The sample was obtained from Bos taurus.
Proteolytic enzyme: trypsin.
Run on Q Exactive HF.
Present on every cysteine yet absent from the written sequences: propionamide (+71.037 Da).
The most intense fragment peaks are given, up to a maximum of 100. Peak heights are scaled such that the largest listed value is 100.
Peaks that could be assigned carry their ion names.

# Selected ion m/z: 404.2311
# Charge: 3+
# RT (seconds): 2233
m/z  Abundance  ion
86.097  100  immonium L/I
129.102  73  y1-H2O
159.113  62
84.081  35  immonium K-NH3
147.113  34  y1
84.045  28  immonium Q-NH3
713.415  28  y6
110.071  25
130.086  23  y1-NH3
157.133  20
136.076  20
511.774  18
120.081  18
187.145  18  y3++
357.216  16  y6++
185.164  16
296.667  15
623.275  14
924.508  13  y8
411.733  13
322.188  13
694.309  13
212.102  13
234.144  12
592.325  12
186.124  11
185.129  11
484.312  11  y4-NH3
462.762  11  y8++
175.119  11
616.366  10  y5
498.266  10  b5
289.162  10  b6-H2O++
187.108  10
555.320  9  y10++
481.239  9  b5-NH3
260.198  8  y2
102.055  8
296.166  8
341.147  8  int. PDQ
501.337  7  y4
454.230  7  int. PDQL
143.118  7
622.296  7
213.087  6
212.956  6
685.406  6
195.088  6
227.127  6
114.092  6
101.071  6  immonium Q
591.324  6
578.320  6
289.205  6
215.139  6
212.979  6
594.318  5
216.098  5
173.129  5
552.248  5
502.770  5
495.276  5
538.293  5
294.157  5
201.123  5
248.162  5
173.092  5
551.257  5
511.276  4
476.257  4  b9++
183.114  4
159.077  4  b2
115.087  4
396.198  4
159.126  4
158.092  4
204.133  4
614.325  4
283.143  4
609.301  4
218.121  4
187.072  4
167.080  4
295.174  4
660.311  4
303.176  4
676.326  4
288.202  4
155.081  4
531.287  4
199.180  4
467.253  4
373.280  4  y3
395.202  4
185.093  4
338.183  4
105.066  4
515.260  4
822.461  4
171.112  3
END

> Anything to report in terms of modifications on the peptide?
No, none.

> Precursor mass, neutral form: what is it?
Take the m/z, subtract 1.00728, multiply what remains by 3, and you get 1209.671 Da.

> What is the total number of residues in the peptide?
Residue count: 11.

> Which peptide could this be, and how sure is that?
TGKPNPDQLLK, 0.99

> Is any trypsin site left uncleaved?
There are none.